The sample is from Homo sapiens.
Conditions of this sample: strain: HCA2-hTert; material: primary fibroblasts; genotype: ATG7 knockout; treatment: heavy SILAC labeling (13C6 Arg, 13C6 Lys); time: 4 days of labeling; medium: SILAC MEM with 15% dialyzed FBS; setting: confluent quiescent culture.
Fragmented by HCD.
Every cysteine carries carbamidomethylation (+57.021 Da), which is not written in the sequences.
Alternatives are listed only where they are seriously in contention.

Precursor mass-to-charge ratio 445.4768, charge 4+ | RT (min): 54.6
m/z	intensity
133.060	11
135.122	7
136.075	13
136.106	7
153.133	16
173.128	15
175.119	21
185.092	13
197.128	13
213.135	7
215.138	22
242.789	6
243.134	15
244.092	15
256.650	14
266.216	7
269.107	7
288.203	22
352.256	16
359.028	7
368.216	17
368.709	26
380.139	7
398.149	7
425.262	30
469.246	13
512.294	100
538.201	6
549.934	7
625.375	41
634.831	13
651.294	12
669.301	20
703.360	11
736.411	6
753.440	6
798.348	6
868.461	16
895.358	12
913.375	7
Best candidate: IEMHGTLEDQLSHLR
Posterior probability: 99%
Also possible: nothing close
Modified residues: none | Elemental formula: C75H123N23O25S | Matched intensity: 73% | Source protein: Alpha-actinin-1 (ACTN1, P12814) | Organism: Homo sapiens | Measured neutral mass: 1777.878 Da | Order not shown by the fragments: I1-E2, G5-T6, L7-E8
Peak identities:
* 512.29 = y4
* 625.38 = y5
* 425.26 = y3
* 368.71 = y6-NH3++
* 288.20 = y2
* 215.14 = a2
* 175.12 = y1
* 669.30 = b6
* 368.22 = y6-H2O++
* 868.46 = y7
* 243.13 = b2
* 244.09 = internal-DQ
* 256.65 = y4++
* 469.25 = y12+++
* 634.83 = y11++
* 651.29 = b6-H2O
* 703.36 = y12++
* 213.14 = y3++
* 380.14 = internal-EMH-H2O
* 398.15 = internal-EMH
* 269.11 = internal-MH
* 736.41 = y6-NH3
* 753.44 = y6